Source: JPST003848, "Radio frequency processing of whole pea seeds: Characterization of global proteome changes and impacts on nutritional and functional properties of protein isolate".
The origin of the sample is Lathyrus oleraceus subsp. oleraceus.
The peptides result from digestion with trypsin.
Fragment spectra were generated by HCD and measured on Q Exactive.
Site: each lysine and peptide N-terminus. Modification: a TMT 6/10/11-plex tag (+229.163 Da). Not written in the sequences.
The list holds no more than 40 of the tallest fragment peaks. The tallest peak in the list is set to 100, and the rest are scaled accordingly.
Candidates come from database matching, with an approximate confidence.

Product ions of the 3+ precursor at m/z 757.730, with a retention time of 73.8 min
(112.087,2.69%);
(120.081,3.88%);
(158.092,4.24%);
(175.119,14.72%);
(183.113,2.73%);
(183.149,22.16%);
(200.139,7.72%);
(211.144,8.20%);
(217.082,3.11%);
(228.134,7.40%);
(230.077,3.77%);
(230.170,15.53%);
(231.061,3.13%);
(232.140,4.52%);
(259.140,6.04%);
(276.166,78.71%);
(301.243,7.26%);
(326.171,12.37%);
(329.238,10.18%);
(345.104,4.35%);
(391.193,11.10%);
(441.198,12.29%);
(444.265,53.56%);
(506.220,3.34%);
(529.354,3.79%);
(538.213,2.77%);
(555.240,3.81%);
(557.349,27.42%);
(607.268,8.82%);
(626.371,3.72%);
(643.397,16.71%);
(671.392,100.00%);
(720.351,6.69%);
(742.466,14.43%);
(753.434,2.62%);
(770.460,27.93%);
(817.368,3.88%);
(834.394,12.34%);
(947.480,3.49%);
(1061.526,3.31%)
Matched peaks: y1 175.12 | y2 276.17 | y3 391.19 | y4 506.22 | y5 607.27 | y6 720.35 | y7 834.39 | y8 947.48 | y9 1061.53 | b1 329.24 | b2 444.27 | b3 557.35 | b4 671.39 | b5 770.46 | y1-17 158.09 | y2-17 259.14 | y7-17 817.37 | b5-17 753.43 | a1 301.24 | a3 529.35 | a4 643.40 | a5 742.47 | int PL-28 183.15 | int LN-28 200.14 | int PL 211.14 | int TD 217.08 | int LN 228.13 | int DN 230.08 | int DD 231.06 | int PLD 326.17 | int DDN 345.10 | int PLDD 441.20 | int PLDDN 555.24 | immonium R-17 112.09 | cleaved tag 230.17
Top candidate: VDLNVPLDDNLNITDDTR
Estimated confidence: 99%
Formula: C93[13C]4H160N25[15N]O36 | Bonds covered: 14 of 17 | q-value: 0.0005 | Neutral mass: 2270.168 Da | Order not fixed by the main ion series: P6-D9